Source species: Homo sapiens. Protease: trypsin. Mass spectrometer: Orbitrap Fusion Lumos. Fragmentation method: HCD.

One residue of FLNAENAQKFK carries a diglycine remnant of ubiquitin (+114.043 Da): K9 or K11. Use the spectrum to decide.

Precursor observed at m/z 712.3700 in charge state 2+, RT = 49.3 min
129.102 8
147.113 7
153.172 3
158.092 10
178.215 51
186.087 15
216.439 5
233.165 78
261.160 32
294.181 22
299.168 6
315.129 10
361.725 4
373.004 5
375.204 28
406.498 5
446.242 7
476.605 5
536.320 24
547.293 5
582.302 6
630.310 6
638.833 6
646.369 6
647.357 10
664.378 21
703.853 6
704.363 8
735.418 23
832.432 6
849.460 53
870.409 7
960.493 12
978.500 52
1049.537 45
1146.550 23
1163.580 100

Position of the modification: K9. Written out: FLNAENAQK(+114.04)FK. Judged by y1 at 147.113 and y2 at 294.181, the fit is to K9 and not to K11.

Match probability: 99%
Peak identities: 147.11 (y1); 294.18 (y2); 536.32 (y3); 664.38 (y4); 735.42 (y5); 849.46 (y6); 978.50 (y7); 1049.54 (y8); 1163.58 (y9); 638.83 (y10++); 261.16 (b2); 375.20 (b3); 446.24 (b4); 129.10 (y1-H2O); 646.37 (y4-H2O); 647.36 (y4-NH3); 832.43 (y6-NH3); 960.49 (y7-H2O); 1146.55 (y9-NH3); 870.41 (b8-H2O); 630.31 (b10-H2O++); 233.17 (a2); 703.85 (prec-NH3++); 158.09 (internal-NA-CO); 186.09 (internal-NA); 315.13 (internal-NAE)